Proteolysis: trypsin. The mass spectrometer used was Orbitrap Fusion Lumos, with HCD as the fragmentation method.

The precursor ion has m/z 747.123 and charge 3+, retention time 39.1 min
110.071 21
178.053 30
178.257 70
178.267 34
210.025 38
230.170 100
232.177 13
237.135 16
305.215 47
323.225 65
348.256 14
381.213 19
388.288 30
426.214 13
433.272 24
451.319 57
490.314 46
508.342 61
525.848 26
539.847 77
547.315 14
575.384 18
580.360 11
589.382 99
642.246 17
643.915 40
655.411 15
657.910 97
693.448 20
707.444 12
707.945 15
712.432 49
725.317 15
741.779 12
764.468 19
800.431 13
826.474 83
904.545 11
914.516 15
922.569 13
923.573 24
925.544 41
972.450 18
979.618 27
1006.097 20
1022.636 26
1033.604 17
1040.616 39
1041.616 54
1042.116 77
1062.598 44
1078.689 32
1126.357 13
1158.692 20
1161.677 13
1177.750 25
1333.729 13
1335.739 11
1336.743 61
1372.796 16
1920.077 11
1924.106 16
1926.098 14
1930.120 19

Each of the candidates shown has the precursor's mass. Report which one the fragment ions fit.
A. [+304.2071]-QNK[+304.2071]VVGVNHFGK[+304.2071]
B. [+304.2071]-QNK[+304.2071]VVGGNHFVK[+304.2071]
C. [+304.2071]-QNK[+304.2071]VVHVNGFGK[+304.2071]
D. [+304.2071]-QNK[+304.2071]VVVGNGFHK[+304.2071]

Answer: C
The b and y ion matches total 13 for A, 11 for B, 19 for C and 11 for D.

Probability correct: 99%
Peak assignments: 110.071 -> immonium H, 237.135 -> internal-VH, 305.215 -> cleaved tag, 433.272 -> b1, 451.319 -> y1, 490.314 -> b3++, 508.342 -> y2, 539.847 -> b4++, 547.315 -> b2, 589.382 -> b5++, 655.411 -> y3, 657.910 -> b6++, 707.444 -> b7++, 707.945 -> b7++ isotope, 712.432 -> y4, 764.468 -> b8++, 826.474 -> y5, 925.544 -> y6, 979.618 -> b3, 1062.598 -> y7, 1078.689 -> b4, 1161.677 -> y8, 1177.750 -> b5